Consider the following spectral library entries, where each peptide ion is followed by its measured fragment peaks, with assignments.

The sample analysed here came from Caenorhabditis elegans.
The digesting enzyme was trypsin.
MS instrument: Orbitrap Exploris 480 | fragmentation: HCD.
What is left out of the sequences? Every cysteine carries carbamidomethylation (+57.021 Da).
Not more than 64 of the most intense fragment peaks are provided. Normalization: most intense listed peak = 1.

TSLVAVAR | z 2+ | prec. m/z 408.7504
<peaks>
<120.0800, 0.679>
<129.1016, 0.648>
<130.0858, 0.220>
<136.0752, 0.138>
<143.0808, 0.110>
<147.1121, 0.279>
<161.0910, 0.319> "a2"
<171.0747, 0.094> "b2-H2O"
<171.1116, 0.058> "int. VA"
<173.1279, 0.251> "int. SL-CO"
<175.1178, 0.272> "y1"
<183.1129, 0.113> "int. SL-H2O"
<185.1646, 0.253> "int. LV-CO"
<186.0613, 0.067>
<187.1404, 0.059>
<189.0853, 0.407> "b2"
<201.1224, 0.686> "int. SL"
<213.1570, 0.080> "int. LV"
<225.9847, 0.074>
<229.1219, 0.062>
<240.1321, 0.068>
<253.0931, 0.074>
<284.1590, 0.330> "b3-H2O"
<302.1706, 0.122> "b3"
<345.2222, 0.319> "y3"
<402.5542, 0.149>
<402.8933, 0.108>
<416.2592, 1.000> "y4"
<425.7068, 0.140>
<457.2359, 0.098>
<460.2474, 0.148>
<485.2332, 0.259>
<515.3278, 0.843> "y5"
<548.2886, 0.136>
<554.2938, 0.073>
<571.2864, 0.107>
<589.2921, 0.449>
<618.3461, 0.093>
<626.3730, 0.087>
<628.4142, 0.498> "y6"
<704.3807, 0.109>
<713.3360, 0.384>
<714.3511, 0.108>
<715.4376, 0.134> "y7"
<850.3905, 0.113>
</peaks>
Reliability: 99%

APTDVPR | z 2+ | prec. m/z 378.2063
<peaks>
<120.0802, 0.273>
<129.0659, 0.098>
<129.1016, 1.000>
<130.0852, 0.198>
<136.0750, 0.359>
<141.1012, 0.215> "a2"
<143.1173, 0.087>
<147.0757, 0.098>
<147.1119, 0.340>
<152.0706, 0.080>
<155.0806, 0.081>
<157.1325, 0.060>
<158.0915, 0.075> "y1-NH3"
<159.0760, 0.070>
<169.0962, 0.121> "b2"
<171.1118, 0.106>
<173.1284, 0.157>
<175.1176, 0.483> "y1"
<183.0552, 0.054>
<185.1639, 0.177>
<187.0708, 0.056>
<197.1277, 0.134>
<199.1069, 0.157>
<199.1796, 0.127>
<201.1219, 0.105>
<212.1019, 0.113>
<221.1026, 0.070>
<227.1019, 0.083>
<228.1339, 0.081>
<246.1549, 0.054>
<247.1068, 0.136>
<249.0975, 0.195>
<255.1442, 0.057> "y2-NH3"
<258.1412, 0.053>
<265.1175, 0.064>
<272.1703, 0.071> "y2"
<284.4885, 0.077>
<288.2018, 0.071>
<306.2012, 0.057>
<313.1868, 0.054>
<338.1795, 0.101>
<341.1424, 0.132>
<342.6853, 0.540> "y6++"
<345.2122, 0.141>
<356.2072, 0.083>
<359.2390, 0.143>
<369.2243, 0.059>
<371.2370, 0.156> "y3"
<385.7259, 0.060>
<393.2202, 0.099>
<417.2405, 0.056>
<419.2026, 0.062>
<486.2654, 0.204> "y4"
<506.2961, 0.083>
<514.2949, 0.122>
<529.2726, 0.187>
<529.3802, 0.145>
<585.2970, 0.085>
<587.3113, 0.472> "y5"
<597.2934, 0.098>
<616.3411, 0.241>
<642.3575, 0.154>
<658.4294, 0.211>
<745.3800, 0.074>
</peaks>
Reliability: 99%

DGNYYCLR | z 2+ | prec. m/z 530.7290
<peaks>
<120.0804, 0.181>
<129.1016, 0.504>
<130.0856, 0.271>
<136.0751, 0.518> "imm. Y"
<141.1017, 0.336>
<143.1179, 0.121>
<145.0605, 0.186> "a2"
<147.1123, 0.458>
<159.0757, 0.492>
<159.0916, 0.112>
<159.1113, 0.247>
<169.0958, 0.484>
<172.0712, 0.077>
<173.0551, 0.267> "b2"
<175.1178, 0.467> "y1"
<187.0703, 0.201>
<187.1074, 0.230>
<221.1014, 0.237>
<228.1328, 0.083>
<243.1074, 0.152>
<246.1815, 0.092>
<249.0964, 0.499>
<249.1590, 0.098>
<250.1179, 0.096>
<269.0871, 0.157> "b3-H2O"
<287.0957, 0.320> "b3"
<288.1998, 0.206> "y2"
<294.1817, 0.079>
<378.1382, 0.342>
<391.2337, 0.248>
<403.2279, 0.106>
<416.2981, 0.149>
<448.2311, 0.808> "y3"
<453.1731, 0.101>
<466.7044, 0.287>
<489.7387, 0.089>
<491.2220, 0.098>
<506.2670, 0.173>
<508.7354, 0.075>
<521.7386, 0.209>
<550.1940, 0.103>
<568.1952, 0.075>
<570.2718, 0.166>
<573.2643, 0.084>
<598.2900, 0.131>
<611.2944, 1.000> "y4"
<619.3493, 0.101>
<620.2908, 0.085>
<620.8021, 0.094>
<652.3064, 0.097>
<683.3522, 0.133>
<714.3697, 0.090>
<733.3372, 0.087>
<746.3765, 0.075>
<748.3966, 0.163>
<759.4738, 0.167>
<761.3593, 0.084>
<774.3552, 0.695> "y5"
<784.3423, 0.089>
<812.3960, 0.192>
<871.3769, 0.129> "y6-NH3"
<873.5158, 0.135>
<888.3889, 0.137> "y6"
<956.3904, 0.091>
</peaks>
Reliability: 99%